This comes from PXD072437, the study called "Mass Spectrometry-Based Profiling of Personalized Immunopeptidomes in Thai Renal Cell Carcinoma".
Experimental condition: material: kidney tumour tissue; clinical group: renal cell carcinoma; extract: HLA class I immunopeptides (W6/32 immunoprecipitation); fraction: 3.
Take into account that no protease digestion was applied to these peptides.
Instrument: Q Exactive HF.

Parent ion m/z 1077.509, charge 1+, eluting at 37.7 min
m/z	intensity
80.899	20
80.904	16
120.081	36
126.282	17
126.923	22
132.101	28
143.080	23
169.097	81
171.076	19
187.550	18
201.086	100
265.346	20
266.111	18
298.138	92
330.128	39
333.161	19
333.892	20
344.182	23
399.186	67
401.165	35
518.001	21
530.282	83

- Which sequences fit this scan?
    AEEAFPAETL, very strong

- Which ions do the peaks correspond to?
  120.081 immonium F | 132.101 y1 | 201.086 b2 | 298.138 int. PAE | 330.128 b3 | 344.182 y3-H2O | 399.186 int. PAET | 401.165 b4 | 530.282 y5

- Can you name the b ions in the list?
  b2, b3 and b4.

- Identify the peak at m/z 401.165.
  Assignment for m/z 401.165: b4, i.e. the first 4 residues (AEEA), charge 1+.